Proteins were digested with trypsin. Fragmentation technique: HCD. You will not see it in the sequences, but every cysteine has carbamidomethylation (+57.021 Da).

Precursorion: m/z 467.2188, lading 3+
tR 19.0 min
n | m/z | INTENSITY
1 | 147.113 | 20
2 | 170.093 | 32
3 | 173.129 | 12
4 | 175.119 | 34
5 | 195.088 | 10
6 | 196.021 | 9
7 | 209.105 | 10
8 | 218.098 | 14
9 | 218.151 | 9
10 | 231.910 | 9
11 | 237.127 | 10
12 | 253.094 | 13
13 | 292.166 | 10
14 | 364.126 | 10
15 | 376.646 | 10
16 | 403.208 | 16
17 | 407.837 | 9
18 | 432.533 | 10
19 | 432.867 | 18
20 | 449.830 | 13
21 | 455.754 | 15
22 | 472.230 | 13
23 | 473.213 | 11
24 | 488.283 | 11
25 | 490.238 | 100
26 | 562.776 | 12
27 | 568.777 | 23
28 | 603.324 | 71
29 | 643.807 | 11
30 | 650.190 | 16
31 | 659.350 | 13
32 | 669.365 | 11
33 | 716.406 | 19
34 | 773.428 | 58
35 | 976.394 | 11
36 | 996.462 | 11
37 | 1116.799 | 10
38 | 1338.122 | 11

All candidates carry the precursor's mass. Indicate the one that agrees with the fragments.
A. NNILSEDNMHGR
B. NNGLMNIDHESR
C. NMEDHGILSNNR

Answer C: NMEDHGILSNNR. b and y ions matched to peaks: 1 for A, 1 for B and 7 for C.

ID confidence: 0.99
Peak labels:
- y1, 175.119
- HG internal, 195.088
- a2, 218.098
- DH internal, 253.094
- y3, 403.208
- y8++, 455.754
- y4-H2O, 472.230
- y4-NH3, 473.213
- y4, 490.238
- y10-H2O++, 568.777
- y5, 603.324
- y6, 716.406
- y7, 773.428